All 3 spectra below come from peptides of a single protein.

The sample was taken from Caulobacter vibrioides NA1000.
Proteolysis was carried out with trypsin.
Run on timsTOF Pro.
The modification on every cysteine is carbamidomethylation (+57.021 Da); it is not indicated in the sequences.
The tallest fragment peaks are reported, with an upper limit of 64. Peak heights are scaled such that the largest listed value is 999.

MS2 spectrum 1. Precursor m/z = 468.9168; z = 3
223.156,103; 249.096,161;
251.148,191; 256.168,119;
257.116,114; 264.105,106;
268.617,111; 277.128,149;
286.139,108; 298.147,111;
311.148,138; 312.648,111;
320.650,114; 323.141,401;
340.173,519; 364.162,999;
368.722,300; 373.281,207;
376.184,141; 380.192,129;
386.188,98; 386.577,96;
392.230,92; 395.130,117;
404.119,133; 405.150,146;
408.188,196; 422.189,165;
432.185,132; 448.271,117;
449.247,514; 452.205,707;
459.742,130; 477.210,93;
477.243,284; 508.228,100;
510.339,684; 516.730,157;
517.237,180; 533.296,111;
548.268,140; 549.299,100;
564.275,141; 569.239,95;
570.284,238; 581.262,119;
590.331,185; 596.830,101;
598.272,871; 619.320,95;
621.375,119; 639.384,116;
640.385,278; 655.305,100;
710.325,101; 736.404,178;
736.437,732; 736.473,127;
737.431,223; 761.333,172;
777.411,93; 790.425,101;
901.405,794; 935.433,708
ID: GHQQFAPEHILK [0.99]
Peak identities:
223.156,103 [unknown]; 249.096,161 [unknown];
251.148,191 [unknown]; 256.168,119 [unknown];
257.116,114 [unknown]; 264.105,106 [unknown];
268.617,111 [unknown]; 277.128,149 [unknown];
286.139,108 [unknown]; 298.147,111 [unknown];
311.148,138 [unknown]; 312.648,111 [unknown];
320.650,114 [unknown]; 323.141,401 [b3];
340.173,519 [unknown]; 364.162,999 [int. PEH];
368.722,300 [y6++]; 373.281,207 [y3];
376.184,141 [unknown]; 380.192,129 [int. EHI];
386.188,98 [unknown]; 386.577,96 [unknown];
392.230,92 [unknown]; 395.130,117 [unknown];
404.119,133 [unknown]; 405.150,146 [unknown];
408.188,196 [unknown]; 422.189,165 [unknown];
432.185,132 [unknown]; 448.271,117 [unknown];
449.247,514 [unknown]; 452.205,707 [unknown];
459.742,130 [unknown]; 477.210,93 [unknown];
477.243,284 [int. PEHI]; 508.228,100 [b9-NH3++];
510.339,684 [y4]; 516.730,157 [b9++];
517.237,180 [b9++ 13C]; 533.296,111 [y9-NH3++];
548.268,140 [unknown]; 549.299,100 [unknown];
564.275,141 [b10-H2O++]; 569.239,95 [unknown];
570.284,238 [unknown]; 581.262,119 [unknown];
590.331,185 [int. PEHIL]; 596.830,101 [y10-H2O++];
598.272,871 [b5]; 619.320,95 [unknown];
621.375,119 [y5-H2O]; 639.384,116 [y5];
640.385,278 [unknown]; 655.305,100 [unknown];
710.325,101 [unknown]; 736.404,178 [unknown];
736.437,732 [y6]; 736.473,127 [unknown];
737.431,223 [unknown]; 761.333,172 [unknown];
777.411,93 [unknown]; 790.425,101 [unknown];
901.405,794 [unknown]; 935.433,708 [unknown]

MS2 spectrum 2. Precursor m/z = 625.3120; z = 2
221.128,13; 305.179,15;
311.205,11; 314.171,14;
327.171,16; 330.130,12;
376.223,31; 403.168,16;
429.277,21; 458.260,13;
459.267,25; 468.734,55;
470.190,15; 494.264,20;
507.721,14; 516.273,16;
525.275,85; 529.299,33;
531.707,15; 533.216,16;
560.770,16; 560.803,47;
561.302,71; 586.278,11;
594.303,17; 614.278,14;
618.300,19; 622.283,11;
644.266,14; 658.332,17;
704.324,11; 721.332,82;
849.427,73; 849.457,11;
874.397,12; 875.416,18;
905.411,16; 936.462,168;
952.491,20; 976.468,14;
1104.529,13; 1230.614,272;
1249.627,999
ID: EALSKETDAASK [0.90]
Peak identities:
221.128,13 [unknown]; 305.179,15 [y3];
311.205,11 [unknown]; 314.171,14 [b3];
327.171,16 [unknown]; 330.130,12 [unknown];
376.223,31 [y4]; 403.168,16 [unknown];
429.277,21 [unknown]; 458.260,13 [int. LSKE];
459.267,25 [unknown]; 468.734,55 [y9++];
470.190,15 [unknown]; 494.264,20 [unknown];
507.721,14 [unknown]; 516.273,16 [y10-H2O++];
525.275,85 [y10++]; 529.299,33 [b5];
531.707,15 [unknown]; 533.216,16 [unknown];
560.770,16 [unknown]; 560.803,47 [y11++];
561.302,71 [unknown]; 586.278,11 [unknown];
594.303,17 [unknown]; 614.278,14 [unknown];
618.300,19 [unknown]; 622.283,11 [unknown];
644.266,14 [unknown]; 658.332,17 [b6];
704.324,11 [unknown]; 721.332,82 [y7];
849.427,73 [y8]; 849.457,11 [unknown];
874.397,12 [unknown]; 875.416,18 [unknown];
905.411,16 [unknown]; 936.462,168 [y9];
952.491,20 [unknown]; 976.468,14 [unknown];
1104.529,13 [unknown]; 1230.614,272 [unknown];
1249.627,999 [precursor]

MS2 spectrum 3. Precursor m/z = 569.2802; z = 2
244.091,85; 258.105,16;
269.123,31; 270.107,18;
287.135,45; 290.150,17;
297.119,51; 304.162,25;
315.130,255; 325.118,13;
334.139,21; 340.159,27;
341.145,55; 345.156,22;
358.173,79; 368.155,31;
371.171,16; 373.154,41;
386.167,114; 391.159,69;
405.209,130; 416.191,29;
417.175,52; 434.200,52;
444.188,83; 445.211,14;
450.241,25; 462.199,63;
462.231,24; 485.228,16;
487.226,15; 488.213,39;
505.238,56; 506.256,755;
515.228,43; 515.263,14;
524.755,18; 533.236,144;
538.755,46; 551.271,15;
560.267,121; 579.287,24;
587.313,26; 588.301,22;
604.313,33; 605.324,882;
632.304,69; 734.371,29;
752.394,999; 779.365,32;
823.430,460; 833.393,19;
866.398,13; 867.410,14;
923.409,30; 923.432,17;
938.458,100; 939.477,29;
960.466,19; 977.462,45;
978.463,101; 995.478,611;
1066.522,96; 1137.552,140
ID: AAGDAFVTTER [0.99]
Peak identities:
244.091,85 [int. AGD]; 258.105,16 [unknown];
269.123,31 [unknown]; 270.107,18 [unknown];
287.135,45 [y2-NH3]; 290.150,17 [unknown];
297.119,51 [b4-H2O]; 304.162,25 [y2];
315.130,255 [b4]; 325.118,13 [unknown];
334.139,21 [int. DAF]; 340.159,27 [unknown];
341.145,55 [unknown]; 345.156,22 [unknown];
358.173,79 [a5]; 368.155,31 [b5-H2O];
371.171,16 [unknown]; 373.154,41 [unknown];
386.167,114 [b5]; 391.159,69 [int. GDAF];
405.209,130 [y3]; 416.191,29 [unknown];
417.175,52 [unknown]; 434.200,52 [unknown];
444.188,83 [unknown]; 445.211,14 [unknown];
450.241,25 [unknown]; 462.199,63 [unknown];
462.231,24 [unknown]; 485.228,16 [unknown];
487.226,15 [unknown]; 488.213,39 [unknown];
505.238,56 [a6]; 506.256,755 [y4];
515.228,43 [b6-H2O]; 515.263,14 [unknown];
524.755,18 [y10-H2O++]; 533.236,144 [b6];
538.755,46 [unknown]; 551.271,15 [unknown];
560.267,121 [unknown]; 579.287,24 [unknown];
587.313,26 [y5-H2O]; 588.301,22 [y5-NH3];
604.313,33 [a7]; 605.324,882 [y5];
632.304,69 [b7]; 734.371,29 [unknown];
752.394,999 [y6]; 779.365,32 [unknown];
823.430,460 [y7]; 833.393,19 [unknown];
866.398,13 [unknown]; 867.410,14 [unknown];
923.409,30 [unknown]; 923.432,17 [unknown];
938.458,100 [y8]; 939.477,29 [unknown];
960.466,19 [unknown]; 977.462,45 [y9-H2O];
978.463,101 [unknown]; 995.478,611 [y9];
1066.522,96 [y10]; 1137.552,140 [precursor]

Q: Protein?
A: Chaperone protein ClpB (clpB, Q9A9T4).

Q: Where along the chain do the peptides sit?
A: GHQQFAPEHILK (25-36), AAGDAFVTTER (100-110), EALSKETDAASK (427-438).

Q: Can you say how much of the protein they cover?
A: Coverage: 35 of 859 residues, 4%.